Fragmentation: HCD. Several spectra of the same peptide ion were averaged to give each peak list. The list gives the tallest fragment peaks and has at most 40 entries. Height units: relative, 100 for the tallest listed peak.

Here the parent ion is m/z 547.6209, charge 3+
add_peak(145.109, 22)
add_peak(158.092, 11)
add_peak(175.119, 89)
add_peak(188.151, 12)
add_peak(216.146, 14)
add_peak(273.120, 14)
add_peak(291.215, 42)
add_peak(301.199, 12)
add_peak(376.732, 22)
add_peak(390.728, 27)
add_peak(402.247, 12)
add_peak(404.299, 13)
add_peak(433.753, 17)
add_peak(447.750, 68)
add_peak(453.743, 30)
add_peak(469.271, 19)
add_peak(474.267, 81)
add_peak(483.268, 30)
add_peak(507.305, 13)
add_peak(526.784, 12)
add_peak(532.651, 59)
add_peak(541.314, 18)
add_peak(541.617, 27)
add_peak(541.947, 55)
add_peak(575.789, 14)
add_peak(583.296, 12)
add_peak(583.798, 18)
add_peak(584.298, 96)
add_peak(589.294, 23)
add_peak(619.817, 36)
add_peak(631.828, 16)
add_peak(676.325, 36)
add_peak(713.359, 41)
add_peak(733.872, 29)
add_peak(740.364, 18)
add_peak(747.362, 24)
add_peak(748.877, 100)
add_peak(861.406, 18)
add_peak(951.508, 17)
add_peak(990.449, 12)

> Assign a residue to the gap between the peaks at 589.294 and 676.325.
Gap: 87.031 | Match: serine (S) | Residue mass: 87.032

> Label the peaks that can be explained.
y1 +R = 175.119, y4 +ALD = 474.267, y5 +D = 589.294, y6 +S = 676.325, y7 +A = 747.362, y8 +N = 861.406, y9 +E = 990.449, y10^2 +K[iTRAQ4plex] = 631.828, y11^2 +Y = 713.359, b1 +[iTRAQ4plex]-A = 216.146, b4^2 +YK[iTRAQ4plex]E = 390.728, b5^2 +N = 447.750, b6^2 +A = 483.268, b7^2 +S = 526.784, b8^2 +D = 584.298, b9^2 +A = 619.817, b11^2 +LD = 733.872, y1-NH3 = 158.092, y2-NH3 = 273.120, b8-NH3^2 = 575.789, a1 = 188.151, precursor-H2O^3 = 541.617, precursor-NH3^3 = 541.947, int(K[iTRAQ4plex]E) = 402.247, intact tag = 145.109

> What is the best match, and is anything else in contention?
[iTRAQ4plex]-AYK[iTRAQ4plex]ENASDALDR - 0.99

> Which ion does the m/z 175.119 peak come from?
Peak at m/z 175.119, assigned y1: the last residue (R), charge 1+.